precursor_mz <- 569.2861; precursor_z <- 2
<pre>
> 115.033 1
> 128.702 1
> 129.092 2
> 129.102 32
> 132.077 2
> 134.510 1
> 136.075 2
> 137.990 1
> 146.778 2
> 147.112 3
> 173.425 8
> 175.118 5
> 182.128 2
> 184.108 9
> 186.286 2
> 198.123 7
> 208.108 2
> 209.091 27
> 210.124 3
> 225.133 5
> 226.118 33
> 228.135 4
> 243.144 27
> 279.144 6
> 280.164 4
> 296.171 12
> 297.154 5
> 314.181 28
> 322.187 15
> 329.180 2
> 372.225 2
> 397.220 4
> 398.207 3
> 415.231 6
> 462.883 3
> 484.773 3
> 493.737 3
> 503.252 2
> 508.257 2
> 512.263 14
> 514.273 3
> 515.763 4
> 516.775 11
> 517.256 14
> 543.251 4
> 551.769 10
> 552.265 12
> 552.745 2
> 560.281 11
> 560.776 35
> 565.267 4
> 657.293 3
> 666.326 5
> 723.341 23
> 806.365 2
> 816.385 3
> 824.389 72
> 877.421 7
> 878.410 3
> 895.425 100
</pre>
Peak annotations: 175.118 is y1, 225.133 is b2-H2O, 226.118 is b2-NH3, 243.144 is b2, 296.171 is b3-H2O, 297.154 is b3-NH3, 314.181 is b3, 322.187 is y2, 397.220 is b4-H2O, 398.207 is b4-NH3, 415.231 is b4, 512.263 is y9 2+, 560.281 is p-H2O 2+, 560.776 is p-NH3 2+, 565.267 is y4, 666.326 is y5, 723.341 is y6, 816.385 is b8, 824.389 is y7, 877.421 is y8-H2O, 895.425 is y8
Shortlist:
- NKATGTNEFR 99%
Modifications: none
Molecular formula: C47H76N16O17
Monoisotopic mass: 1136.5574 Da
Cleavages seen: 8 of 9
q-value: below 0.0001
Protein match: Uracil phosphoribosyltransferase (upp, A0ABV1DDN3)
Location: 21-30
Residues whose order the peaks leave open: N7-E8

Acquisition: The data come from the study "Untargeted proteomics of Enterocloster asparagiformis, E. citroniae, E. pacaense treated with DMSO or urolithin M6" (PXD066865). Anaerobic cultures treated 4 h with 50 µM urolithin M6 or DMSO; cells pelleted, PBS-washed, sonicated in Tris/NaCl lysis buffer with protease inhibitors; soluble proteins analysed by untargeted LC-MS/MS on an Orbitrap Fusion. Conditions of this sample: material: cell lysate; treatment: vehicle (DMSO); time: 4 h. The digestion used trypsin. For these measurements the instrument was Orbitrap Fusion.